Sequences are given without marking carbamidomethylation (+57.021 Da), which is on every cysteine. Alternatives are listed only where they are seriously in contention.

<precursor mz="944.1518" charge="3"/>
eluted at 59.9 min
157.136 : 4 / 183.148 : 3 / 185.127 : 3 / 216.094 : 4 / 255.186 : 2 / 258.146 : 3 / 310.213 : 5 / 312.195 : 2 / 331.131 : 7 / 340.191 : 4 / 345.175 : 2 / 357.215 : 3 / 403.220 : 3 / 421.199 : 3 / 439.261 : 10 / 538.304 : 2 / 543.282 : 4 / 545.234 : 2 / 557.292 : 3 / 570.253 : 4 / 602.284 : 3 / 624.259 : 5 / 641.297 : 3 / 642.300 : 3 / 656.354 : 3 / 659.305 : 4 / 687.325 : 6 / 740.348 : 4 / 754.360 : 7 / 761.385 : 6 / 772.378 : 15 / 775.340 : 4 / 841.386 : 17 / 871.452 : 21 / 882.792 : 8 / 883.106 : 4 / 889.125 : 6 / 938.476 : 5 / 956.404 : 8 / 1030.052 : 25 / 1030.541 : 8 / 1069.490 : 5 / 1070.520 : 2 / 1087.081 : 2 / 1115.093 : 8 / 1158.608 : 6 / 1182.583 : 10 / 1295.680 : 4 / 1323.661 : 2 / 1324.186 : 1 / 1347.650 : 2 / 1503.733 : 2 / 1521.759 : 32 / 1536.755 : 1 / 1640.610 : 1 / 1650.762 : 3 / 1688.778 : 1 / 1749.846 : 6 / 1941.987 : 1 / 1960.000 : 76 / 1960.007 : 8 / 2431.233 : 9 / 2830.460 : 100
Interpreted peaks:
841.386,y_7
421.199,y_7^2
956.404,y_8 +D
1069.490,y_9 +L
1182.583,y_10 +L
1295.680,y_11 +I
1521.759,y_13 +PE
761.385,y_13^2
1749.846,y_15 +VE
1960.000,y_17 +PI
1030.052,y_18^2 +V
1115.093,y_20^2 +GL
1158.608,y_21^2 +S
2431.233,y_22 +D
1323.661,y_24^2 +SQ
185.127,b_2 +AI
602.284,b_6
659.305,b_7 +G
772.378,b_8 +L
871.452,b_9 +V
1503.733,y_13-18
1941.987,y_17-18
641.297,b_7-18
754.360,b_8-18
157.136,a_2
938.476,parent-17^3
2830.460,parent
258.146,internal-SGL
310.213,internal-LVP
357.215,internal-SGLV
ID: AISQDSGLVPIVEPEILLDGEHDIDR
Estimated probability: 99%
Alternative assignments: -
Modifications: none; Elemental formula: C123H200N32O44; Calculated mass: 2829.4396 Da; Precursor mass error: -2.1 ppm; Matched intensity: 76%; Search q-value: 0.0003; Precursor neutral mass: 2829.434 Da; Cleavage: one end was not made by the enzyme; Residues the ladder does not order: A1-I2, S3-Q4, P10-I11, V12-E13, P14-E15, G20-R26

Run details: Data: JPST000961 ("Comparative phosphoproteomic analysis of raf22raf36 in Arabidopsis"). The sample material stems from Arabidopsis thaliana. Digestion enzyme: trypsin. The mass spectrometer was TripleTOF 5600.